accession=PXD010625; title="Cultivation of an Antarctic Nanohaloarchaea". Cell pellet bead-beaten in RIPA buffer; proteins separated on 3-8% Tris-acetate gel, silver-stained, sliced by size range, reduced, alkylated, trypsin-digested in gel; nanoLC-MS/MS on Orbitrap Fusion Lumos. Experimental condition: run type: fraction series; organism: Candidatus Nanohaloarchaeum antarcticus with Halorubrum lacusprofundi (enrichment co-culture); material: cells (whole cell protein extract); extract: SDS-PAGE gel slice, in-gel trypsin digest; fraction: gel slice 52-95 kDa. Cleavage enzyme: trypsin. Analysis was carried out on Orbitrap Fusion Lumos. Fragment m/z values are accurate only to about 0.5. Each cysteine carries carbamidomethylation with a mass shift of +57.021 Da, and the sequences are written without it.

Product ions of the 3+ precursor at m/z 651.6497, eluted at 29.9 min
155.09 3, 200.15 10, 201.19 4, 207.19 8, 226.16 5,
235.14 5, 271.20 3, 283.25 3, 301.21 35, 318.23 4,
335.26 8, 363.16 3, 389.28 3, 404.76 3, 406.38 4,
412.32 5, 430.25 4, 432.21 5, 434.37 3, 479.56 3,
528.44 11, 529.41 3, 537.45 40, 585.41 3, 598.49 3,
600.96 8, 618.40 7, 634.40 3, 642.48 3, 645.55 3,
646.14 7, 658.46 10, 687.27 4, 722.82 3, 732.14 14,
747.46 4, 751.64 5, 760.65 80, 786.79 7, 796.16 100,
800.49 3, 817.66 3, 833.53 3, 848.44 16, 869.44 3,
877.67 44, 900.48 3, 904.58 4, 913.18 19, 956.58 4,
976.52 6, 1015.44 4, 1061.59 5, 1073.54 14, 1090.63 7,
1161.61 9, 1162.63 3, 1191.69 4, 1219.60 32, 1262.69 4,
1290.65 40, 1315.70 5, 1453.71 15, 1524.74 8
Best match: GAAYAGFDEDRLGTVEPGK (0.99)
Mods: none
Elemental formula: C85H129N23O30
Precursor error: -0.2 ppm
Cleavages seen: 12 of 18
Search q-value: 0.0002
Residues whose order the peaks leave open: G1-A2, E9-D10, G13-V15, P17-K19
Matched peaks:
m/z 301.21: y3
m/z 430.25: y4
m/z 687.27: y7
m/z 800.49: y8
m/z 956.58: y9
m/z 600.96: y11(2+)
m/z 1315.70: y12
m/z 658.46: y12(2+)
m/z 732.14: y13(2+)
m/z 760.65: y14(2+)
m/z 796.16: y15(2+)
m/z 877.67: y16(2+)
m/z 913.18: y17(2+)
m/z 200.15: b3
m/z 363.16: b4
m/z 434.37: b5
m/z 283.25: y3-H2O
m/z 412.32: y4-H2O